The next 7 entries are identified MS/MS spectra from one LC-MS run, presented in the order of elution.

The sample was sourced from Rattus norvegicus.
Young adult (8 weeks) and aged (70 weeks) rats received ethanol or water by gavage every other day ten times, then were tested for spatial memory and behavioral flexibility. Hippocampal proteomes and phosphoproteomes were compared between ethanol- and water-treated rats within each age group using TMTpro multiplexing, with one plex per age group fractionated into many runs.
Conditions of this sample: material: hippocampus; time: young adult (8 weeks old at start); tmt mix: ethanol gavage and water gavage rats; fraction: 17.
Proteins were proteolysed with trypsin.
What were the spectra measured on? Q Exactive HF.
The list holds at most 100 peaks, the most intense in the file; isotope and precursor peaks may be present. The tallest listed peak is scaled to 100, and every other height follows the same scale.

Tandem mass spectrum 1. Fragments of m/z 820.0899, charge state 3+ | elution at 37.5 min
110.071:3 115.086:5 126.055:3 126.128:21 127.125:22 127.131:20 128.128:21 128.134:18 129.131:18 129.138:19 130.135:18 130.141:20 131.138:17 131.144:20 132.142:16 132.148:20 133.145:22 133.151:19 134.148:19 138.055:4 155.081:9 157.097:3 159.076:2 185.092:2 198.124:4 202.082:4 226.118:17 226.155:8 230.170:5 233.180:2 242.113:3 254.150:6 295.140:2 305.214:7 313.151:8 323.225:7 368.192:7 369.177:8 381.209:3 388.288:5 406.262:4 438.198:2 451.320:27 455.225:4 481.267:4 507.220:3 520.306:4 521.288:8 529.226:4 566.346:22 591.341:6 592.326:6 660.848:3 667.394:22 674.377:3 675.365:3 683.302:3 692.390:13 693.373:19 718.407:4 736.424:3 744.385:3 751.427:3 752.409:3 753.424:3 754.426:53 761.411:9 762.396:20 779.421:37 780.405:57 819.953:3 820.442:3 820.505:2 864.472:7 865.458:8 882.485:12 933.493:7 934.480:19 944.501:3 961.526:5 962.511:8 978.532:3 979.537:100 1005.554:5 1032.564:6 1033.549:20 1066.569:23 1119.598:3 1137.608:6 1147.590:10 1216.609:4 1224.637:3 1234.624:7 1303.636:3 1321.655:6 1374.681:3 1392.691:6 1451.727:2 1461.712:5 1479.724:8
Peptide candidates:
1. [TMTpro]-TN[Deamidated]ATSPGVNSSASPQSTDK[TMTpro] (prob. 85%)
Annotated peaks: 979.537 -> y6+ | 780.405 -> b5+ | 754.426 -> y4+ | 451.320 -> y1+ | 1066.569 -> y7+ | 566.346 -> y2+ | 133.145 -> reporter ion | 667.394 -> y3+ | 127.125 -> reporter ion | 126.128 -> reporter ion | 128.128 -> reporter ion | 762.396 -> b5-H2O+ | 130.141 -> reporter ion | 132.148 -> reporter ion | 1033.549 -> b8+ | 131.144 -> reporter ion | 127.131 -> reporter ion | 134.148 -> reporter ion | 934.480 -> b7+ | 693.373 -> b4+ | 133.151 -> reporter ion | 129.138 -> reporter ion | 130.135 -> reporter ion | 129.131 -> reporter ion | 128.134 -> reporter ion | 131.138 -> reporter ion | 226.118 -> int(PQ) | 132.142 -> reporter ion | 882.485 -> y5+ | 1147.590 -> b9+ | 155.081 -> int(PG) | 1479.724 -> b13+ | 313.151 -> int(SPQ) | 521.288 -> b2+ | 865.458 -> y5-NH3+ | 962.511 -> y6-NH3+ | 305.214 -> cleaved tag | 1234.624 -> b10+ | 864.472 -> y5-H2O+ | 368.192 -> int(PGVN) | 1321.655 -> b11+ | 1137.608 -> y8+ | 1392.691 -> b12+ | 254.150 -> int(PGV) | 592.326 -> b3+ | 1005.554 -> a8+ | 1461.712 -> b13-H2O+ | 961.526 -> y6-H2O+ | 481.267 -> y6-H2O++ | 198.124 -> int(PQ-CO) | 529.226 -> int(PQSTD) | 1216.609 -> b10-H2O+ | 406.262 -> b1+ | 202.082 -> int(NS) | 455.225 -> int(PGVNS) | 675.365 -> b4-H2O+ | 1374.681 -> b12-H2O+ | 752.409 -> a5+ | 157.097 -> int(GV) | 1224.637 -> y9+ | 1303.636 -> b11-H2O+ | 242.113 -> int(SPG) | 1119.598 -> y8-H2O+ | 185.092 -> int(SP) | 295.140 -> int(SPQ-H2O) | 1451.727 -> a13+ | 159.076 -> int(SA)

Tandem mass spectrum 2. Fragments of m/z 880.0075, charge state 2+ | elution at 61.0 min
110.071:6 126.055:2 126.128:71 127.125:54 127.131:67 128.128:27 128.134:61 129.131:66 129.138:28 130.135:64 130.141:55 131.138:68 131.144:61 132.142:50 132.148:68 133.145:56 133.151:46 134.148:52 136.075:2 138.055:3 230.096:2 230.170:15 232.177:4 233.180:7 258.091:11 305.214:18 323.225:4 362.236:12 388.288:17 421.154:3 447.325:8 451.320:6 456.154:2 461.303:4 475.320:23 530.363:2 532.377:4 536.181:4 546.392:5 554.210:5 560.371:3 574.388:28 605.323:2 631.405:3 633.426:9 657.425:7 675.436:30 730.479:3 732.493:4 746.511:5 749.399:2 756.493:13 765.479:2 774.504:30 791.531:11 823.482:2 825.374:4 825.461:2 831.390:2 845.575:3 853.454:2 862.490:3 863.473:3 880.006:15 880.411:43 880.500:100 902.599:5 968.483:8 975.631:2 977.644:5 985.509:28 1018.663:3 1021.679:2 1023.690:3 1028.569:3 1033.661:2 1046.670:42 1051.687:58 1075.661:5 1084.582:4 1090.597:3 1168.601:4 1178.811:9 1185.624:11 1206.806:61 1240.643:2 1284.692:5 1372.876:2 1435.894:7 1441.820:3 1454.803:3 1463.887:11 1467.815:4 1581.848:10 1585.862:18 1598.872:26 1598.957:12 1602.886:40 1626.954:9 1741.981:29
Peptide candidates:
1. [TMTpro]-GLVTVK[TMTpro]PC[Carbamidomethyl]YN (prob. 99%)
Annotated peaks: 126.128 -> reporter ion | 132.148 -> reporter ion | 131.138 -> reporter ion | 127.131 -> reporter ion | 129.131 -> reporter ion | 130.135 -> reporter ion | 128.134 -> reporter ion | 1206.806 -> b6+ | 131.144 -> reporter ion | 133.145 -> reporter ion | 130.141 -> reporter ion | 127.125 -> reporter ion | 134.148 -> reporter ion | 132.142 -> reporter ion | 133.151 -> reporter ion | 774.504 -> b5+ | 675.436 -> b4+ | 985.509 -> y5+ | 574.388 -> b3+ | 129.138 -> reporter ion | 128.128 -> reporter ion | 475.320 -> b2+ | 305.214 -> cleaved tag | 880.006 -> parent++ | 756.493 -> b5-H2O+ | 362.236 -> b1+ | 1598.957 -> a9+ | 1463.887 -> b8+ | 1185.624 -> y7+ | 633.426 -> int(TVK[TMTpro]) | 1178.811 -> a6+ | 1626.954 -> b9+ | 968.483 -> y5-NH3+ | 447.325 -> a2+ | 657.425 -> b4-H2O+ | 1435.894 -> a8+ | 546.392 -> a3+ | 746.511 -> a5+ | 1284.692 -> y8+ | 732.493 -> int(VTVK[TMTpro]) | 1084.582 -> y6+ | 536.181 -> y4-NH3+ | 1168.601 -> y7-NH3+ | 421.154 -> int(PC[Carbamidomethyl]Y) | 730.479 -> int(TVK[TMTpro]P) | 456.154 -> y3+ | 853.454 -> int(K[TMTpro]PC[Carbamidomethyl]Y) | 136.075 -> immonium Y

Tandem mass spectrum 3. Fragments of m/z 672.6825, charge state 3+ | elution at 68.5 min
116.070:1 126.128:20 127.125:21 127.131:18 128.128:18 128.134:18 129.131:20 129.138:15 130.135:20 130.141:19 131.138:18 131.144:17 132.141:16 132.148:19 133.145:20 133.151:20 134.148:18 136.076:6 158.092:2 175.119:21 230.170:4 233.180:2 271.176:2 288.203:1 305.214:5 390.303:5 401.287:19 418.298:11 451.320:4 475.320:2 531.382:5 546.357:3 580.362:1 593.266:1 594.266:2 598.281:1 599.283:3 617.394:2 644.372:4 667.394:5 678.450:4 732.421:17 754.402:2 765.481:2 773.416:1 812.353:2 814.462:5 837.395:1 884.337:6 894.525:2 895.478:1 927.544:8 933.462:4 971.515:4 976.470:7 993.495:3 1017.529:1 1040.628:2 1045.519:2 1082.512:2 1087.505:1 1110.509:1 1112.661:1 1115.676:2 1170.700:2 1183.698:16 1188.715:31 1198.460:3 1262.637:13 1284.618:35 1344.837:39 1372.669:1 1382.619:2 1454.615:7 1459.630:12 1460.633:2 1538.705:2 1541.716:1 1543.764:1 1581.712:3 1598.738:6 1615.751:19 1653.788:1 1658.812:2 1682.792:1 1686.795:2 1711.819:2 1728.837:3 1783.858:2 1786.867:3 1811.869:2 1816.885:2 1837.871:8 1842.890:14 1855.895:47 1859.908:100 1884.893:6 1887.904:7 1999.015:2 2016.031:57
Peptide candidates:
1. [TMTpro]-IGAADYQPTEQDILR plus a sodium ion in place of a proton (+21.982 Da), site not determined (prob. 90%)
Annotated peaks: 2016.031 -> parent+ | 175.119 -> y1+ | 127.125 -> reporter ion | 133.151 -> reporter ion | 130.135 -> reporter ion | 126.128 -> reporter ion | 129.131 -> reporter ion | 133.145 -> reporter ion | 132.148 -> reporter ion | 130.141 -> reporter ion | 1615.751 -> b12+ | 401.287 -> y3+ | 128.128 -> reporter ion | 127.131 -> reporter ion | 131.138 -> reporter ion | 134.148 -> reporter ion | 128.134 -> reporter ion | 131.144 -> reporter ion | 132.141 -> reporter ion | 129.138 -> reporter ion | 1262.637 -> y10+ | 418.298 -> b1+ | 1598.738 -> y14+ | 136.076 -> immonium Y | 390.303 -> a1+ | 305.214 -> cleaved tag | 644.372 -> y5+ | 971.515 -> y8+ | 546.357 -> b3+ | 1728.837 -> b13+ | 1581.712 -> y14-NH3+ | 754.402 -> b5+ | 158.092 -> y1-NH3+ | 617.394 -> b4+ | 1382.619 -> y11-NH3+ | 1045.519 -> b7+ | 271.176 -> y2-NH3+ | 1711.819 -> b13-NH3+ | 475.320 -> b2+ | 1017.529 -> a7+ | 288.203 -> y2+ | 1372.669 -> b10+ | 773.416 -> y6+ | 1541.716 -> y13+

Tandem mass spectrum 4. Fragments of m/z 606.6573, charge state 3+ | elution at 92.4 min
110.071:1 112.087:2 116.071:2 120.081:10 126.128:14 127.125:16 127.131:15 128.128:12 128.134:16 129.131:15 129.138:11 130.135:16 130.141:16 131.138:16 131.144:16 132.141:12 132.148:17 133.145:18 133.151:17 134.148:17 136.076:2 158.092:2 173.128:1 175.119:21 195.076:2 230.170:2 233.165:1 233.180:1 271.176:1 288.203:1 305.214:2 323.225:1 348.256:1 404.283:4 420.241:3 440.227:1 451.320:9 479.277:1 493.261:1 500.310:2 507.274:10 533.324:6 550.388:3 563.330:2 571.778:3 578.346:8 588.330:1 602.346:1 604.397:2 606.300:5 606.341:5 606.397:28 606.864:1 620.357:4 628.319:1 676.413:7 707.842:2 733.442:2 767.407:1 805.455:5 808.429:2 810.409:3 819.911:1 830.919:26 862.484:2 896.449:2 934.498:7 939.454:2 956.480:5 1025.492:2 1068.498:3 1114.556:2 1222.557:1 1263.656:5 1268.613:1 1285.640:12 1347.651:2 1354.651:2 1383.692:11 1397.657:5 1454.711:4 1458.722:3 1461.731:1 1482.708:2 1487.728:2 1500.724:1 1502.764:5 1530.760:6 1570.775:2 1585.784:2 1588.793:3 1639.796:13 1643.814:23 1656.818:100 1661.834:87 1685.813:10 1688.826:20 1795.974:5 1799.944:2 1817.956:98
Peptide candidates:
1. [TMTpro]-VESLEEEIQFLR plus a sodium ion in place of a proton (+21.982 Da), site not determined (prob. 90%)
Annotated peaks: 1817.956 -> parent+ | 175.119 -> y1+ | 133.145 -> reporter ion | 134.148 -> reporter ion | 132.148 -> reporter ion | 133.151 -> reporter ion | 128.134 -> reporter ion | 131.138 -> reporter ion | 131.144 -> reporter ion | 130.135 -> reporter ion | 127.125 -> reporter ion | 130.141 -> reporter ion | 127.131 -> reporter ion | 129.131 -> reporter ion | 126.128 -> reporter ion | 132.141 -> reporter ion | 1285.640 -> y10+ | 128.128 -> reporter ion | 1383.692 -> b9+ | 129.138 -> reporter ion | 120.081 -> immonium F | 676.413 -> y5+ | 1530.760 -> b10+ | 533.324 -> b2+ | 1502.764 -> a10+ | 1397.657 -> y11-NH3+ | 956.480 -> y7+ | 620.357 -> b3+ | 404.283 -> b1+ | 1068.498 -> y8-NH3+ | 810.409 -> y6-NH3+ | 158.092 -> y1-NH3+ | 733.442 -> b4+ | 305.214 -> cleaved tag | 939.454 -> y7-NH3+ | 862.484 -> b5+ | 563.330 -> y4+ | 707.842 -> y11++ | 112.087 -> immonium R-NH3 | 1268.613 -> y10-NH3+ | 602.346 -> b3-H2O+ | 271.176 -> y2-NH3+ | 288.203 -> y2+

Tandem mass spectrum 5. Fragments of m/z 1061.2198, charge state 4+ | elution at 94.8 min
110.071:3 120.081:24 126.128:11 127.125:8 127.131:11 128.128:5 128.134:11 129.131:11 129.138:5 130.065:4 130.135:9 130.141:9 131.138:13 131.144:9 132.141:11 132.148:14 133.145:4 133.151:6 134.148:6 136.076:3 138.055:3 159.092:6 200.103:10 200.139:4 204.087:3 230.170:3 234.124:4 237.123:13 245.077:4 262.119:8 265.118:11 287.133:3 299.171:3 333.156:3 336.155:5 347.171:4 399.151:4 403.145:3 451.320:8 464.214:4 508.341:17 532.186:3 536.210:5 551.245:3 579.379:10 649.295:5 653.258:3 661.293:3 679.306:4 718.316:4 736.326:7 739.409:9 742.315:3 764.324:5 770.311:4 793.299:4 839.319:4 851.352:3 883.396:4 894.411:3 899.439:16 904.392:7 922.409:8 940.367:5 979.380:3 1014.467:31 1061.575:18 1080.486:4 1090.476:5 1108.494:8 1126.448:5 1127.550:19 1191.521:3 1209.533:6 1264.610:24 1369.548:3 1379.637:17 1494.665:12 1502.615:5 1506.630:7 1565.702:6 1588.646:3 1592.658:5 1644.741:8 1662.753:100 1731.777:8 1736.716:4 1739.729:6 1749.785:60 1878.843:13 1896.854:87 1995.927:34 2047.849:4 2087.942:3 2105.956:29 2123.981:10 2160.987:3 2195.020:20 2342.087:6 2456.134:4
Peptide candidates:
1. TYAQSQGWWTGEDEFNFAQVFSPADDHLDC[Carbamidomethyl]C[Carbamidomethyl]AGK[TMTpro] (prob. 99%)
Annotated peaks: 1662.753 -> y12+ | 1896.854 -> y14+ | 1749.785 -> y13+ | 1995.927 -> y15+ | 1014.467 -> y6+ | 2105.956 -> y16-H2O+ | 120.081 -> immonium F | 1264.610 -> y8+ | 2195.020 -> y17+ | 1127.550 -> y7+ | 1379.637 -> y9+ | 508.341 -> y2+ | 899.439 -> y5+ | 132.148 -> reporter ion | 131.138 -> reporter ion | 237.123 -> a2+ | 1878.843 -> y14-H2O+ | 1494.665 -> y10+ | 128.134 -> reporter ion | 129.131 -> reporter ion | 265.118 -> b2+ | 132.141 -> reporter ion | 127.131 -> reporter ion | 126.128 -> reporter ion | 200.103 -> int(AQ) | 2123.981 -> y16+ | 579.379 -> y3+ | 131.144 -> reporter ion | 739.409 -> y4+ | 130.141 -> reporter ion | 130.135 -> reporter ion | 262.119 -> int(FN) | 1108.494 -> b9+ | 1731.777 -> y13-H2O+ | 127.125 -> reporter ion | 922.409 -> b8+ | 451.320 -> y1+ | 1644.741 -> y12-H2O+ | 904.392 -> b8-H2O+ | 736.326 -> b7+ | 134.148 -> reporter ion | 1565.702 -> y11+ | 133.151 -> reporter ion | 2342.087 -> y18+ | 1209.533 -> b10+ | 159.092 -> immonium W | 128.128 -> reporter ion | 129.138 -> reporter ion | 649.295 -> int(PADDHL) | 336.155 -> b3+ | 536.210 -> int(PADDH) | 1090.476 -> b9-H2O+ | 133.145 -> reporter ion | 464.214 -> b4+ | 347.171 -> int(FAQ) | 245.077 -> int(ED) | 1080.486 -> a9+ | 234.124 -> int(FN-CO) | 2456.134 -> y19+ | 399.151 -> int(PADD) | 2047.849 -> b17+ | 679.306 -> b6+ | 718.316 -> b7-H2O+ | 894.411 -> a8+ | 299.171 -> int(AQV) | 551.245 -> b5+ | 136.076 -> immonium Y | 110.071 -> immonium H | 661.293 -> b6-H2O+ | 333.156 -> int(NFA) | 403.145 -> int(TGED) | 1191.521 -> b10-H2O+ | 287.133 -> int(AQS)

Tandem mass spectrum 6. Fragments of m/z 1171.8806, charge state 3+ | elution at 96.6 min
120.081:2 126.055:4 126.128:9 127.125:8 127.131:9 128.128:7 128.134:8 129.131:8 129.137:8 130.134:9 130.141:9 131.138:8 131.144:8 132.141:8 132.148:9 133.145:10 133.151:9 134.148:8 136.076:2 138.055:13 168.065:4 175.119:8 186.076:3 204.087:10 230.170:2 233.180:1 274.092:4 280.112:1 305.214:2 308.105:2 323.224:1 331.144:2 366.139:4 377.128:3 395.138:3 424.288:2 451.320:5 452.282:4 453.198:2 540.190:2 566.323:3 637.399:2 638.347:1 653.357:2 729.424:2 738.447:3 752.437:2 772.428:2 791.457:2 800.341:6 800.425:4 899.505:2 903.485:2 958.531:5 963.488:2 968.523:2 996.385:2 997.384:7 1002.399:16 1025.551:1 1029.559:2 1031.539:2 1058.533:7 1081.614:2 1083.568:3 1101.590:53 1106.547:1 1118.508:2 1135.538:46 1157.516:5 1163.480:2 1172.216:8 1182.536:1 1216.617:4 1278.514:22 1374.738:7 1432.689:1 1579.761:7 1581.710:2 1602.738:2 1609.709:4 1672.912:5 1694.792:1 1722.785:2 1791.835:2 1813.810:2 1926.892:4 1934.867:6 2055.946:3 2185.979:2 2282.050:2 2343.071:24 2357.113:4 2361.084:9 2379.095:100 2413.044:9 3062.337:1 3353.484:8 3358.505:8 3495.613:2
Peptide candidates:
1. [TMTpro]-FNSFYGDPPEELPDFSEDPTSSGLLAAER plus a sodium ion in place of a proton (+21.982 Da), site not determined (prob. 90%)
Annotated peaks: 2379.095 -> y22+ | 1101.590 -> y11+ | 1135.538 -> b7+ | 133.145 -> reporter ion | 132.148 -> reporter ion | 2361.084 -> y22-H2O+ | 133.151 -> reporter ion | 2413.044 -> b18+ | 126.128 -> reporter ion | 127.131 -> reporter ion | 130.141 -> reporter ion | 130.134 -> reporter ion | 129.131 -> reporter ion | 128.134 -> reporter ion | 134.148 -> reporter ion | 129.137 -> reporter ion | 131.138 -> reporter ion | 132.141 -> reporter ion | 127.125 -> reporter ion | 131.144 -> reporter ion | 175.119 -> y1+ | 128.128 -> reporter ion | 1579.761 -> y15+ | 1934.867 -> b14+ | 1609.709 -> b11+ | 452.282 -> b1+ | 1216.617 -> y12+ | 800.425 -> b4+ | 2055.946 -> y19+ | 1083.568 -> y11-H2O+ | 566.323 -> b2+ | 963.488 -> b5+ | 653.357 -> b3+ | 120.081 -> immonium F | 136.076 -> immonium Y | 305.214 -> cleaved tag | 1118.508 -> b7-NH3+ | 1722.785 -> b12+ | 1791.835 -> y17+ | 2282.050 -> y21+ | 729.424 -> y7+ | 903.485 -> y9+ | 424.288 -> a1+ | 1581.710 -> a11+ | 772.428 -> a4+ | 1432.689 -> y14+ | 1694.792 -> y16+ | 3062.337 -> y28+

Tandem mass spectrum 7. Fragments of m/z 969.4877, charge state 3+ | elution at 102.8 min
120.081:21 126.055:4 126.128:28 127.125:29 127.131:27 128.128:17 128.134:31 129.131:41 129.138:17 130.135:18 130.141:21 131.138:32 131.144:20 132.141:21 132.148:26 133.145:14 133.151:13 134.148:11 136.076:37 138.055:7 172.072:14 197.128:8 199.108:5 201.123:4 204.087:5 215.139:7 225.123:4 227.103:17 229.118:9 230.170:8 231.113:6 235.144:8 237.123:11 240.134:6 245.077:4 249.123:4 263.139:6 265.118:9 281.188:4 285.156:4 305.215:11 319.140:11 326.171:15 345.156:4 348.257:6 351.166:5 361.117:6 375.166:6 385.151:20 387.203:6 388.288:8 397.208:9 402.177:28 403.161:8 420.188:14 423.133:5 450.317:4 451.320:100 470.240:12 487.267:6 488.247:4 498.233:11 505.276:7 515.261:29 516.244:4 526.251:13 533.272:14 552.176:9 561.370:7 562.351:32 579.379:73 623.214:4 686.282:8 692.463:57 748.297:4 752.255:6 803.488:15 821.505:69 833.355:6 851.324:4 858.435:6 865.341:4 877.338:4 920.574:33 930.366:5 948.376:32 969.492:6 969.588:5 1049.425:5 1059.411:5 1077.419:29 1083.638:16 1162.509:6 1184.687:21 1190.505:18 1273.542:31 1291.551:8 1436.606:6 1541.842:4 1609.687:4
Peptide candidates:
1. GNFTLPEVAEC[Carbamidomethyl]FDEITYVELQK[TMTpro] (prob. 99%)
Annotated peaks: 451.320 -> y1+ | 579.379 -> y2+ | 821.505 -> y4+ | 692.463 -> y3+ | 129.131 -> reporter ion | 136.076 -> immonium Y | 920.574 -> y5+ | 131.138 -> reporter ion | 562.351 -> y2-NH3+ | 128.134 -> reporter ion | 515.261 -> b5-H2O+ | 127.125 -> reporter ion | 126.128 -> reporter ion | 402.177 -> b4-H2O+ | 127.131 -> reporter ion | 132.148 -> reporter ion | 1184.687 -> y7+ | 120.081 -> immonium F | 132.141 -> reporter ion | 130.141 -> reporter ion | 131.144 -> reporter ion | 130.135 -> reporter ion | 128.128 -> reporter ion | 227.103 -> int(PE) | 129.138 -> reporter ion | 1083.638 -> y6+ | 326.171 -> int(PEV) | 803.488 -> y4-H2O+ | 533.272 -> b5+ | 172.072 -> b2+ | 420.188 -> b4+ | 133.145 -> reporter ion | 133.151 -> reporter ion | 526.251 -> int(PEVAE) | 134.148 -> reporter ion | 237.123 -> int(TY-CO) | 319.140 -> b3+ | 305.215 -> cleaved tag | 265.118 -> int(TY) | 552.176 -> int(EC[Carbamidomethyl]FD) | 397.208 -> int(PEVA) | 229.118 -> int(EV) | 197.128 -> int(TL-H2O) | 686.282 -> int(PEVAEC[Carbamidomethyl]) | 403.161 -> b4-NH3+ | 235.144 -> int(YV-CO) | 505.276 -> a5+ | 215.139 -> int(TL) | 561.370 -> y2-H2O+ | 858.435 -> b8+ | 969.492 -> parent+++ | 231.113 -> int(FT-H2O) | 263.139 -> int(YV) | 361.117 -> int(AEC[Carbamidomethyl]) | 423.133 -> int(C[Carbamidomethyl]FD) | 199.108 -> int(PE-CO) | 516.244 -> b5-NH3+ | 201.123 -> int(EV-CO) | 1609.687 -> b14+ | 249.123 -> int(FT) | 1541.842 -> y10+ | 245.077 -> int(DE)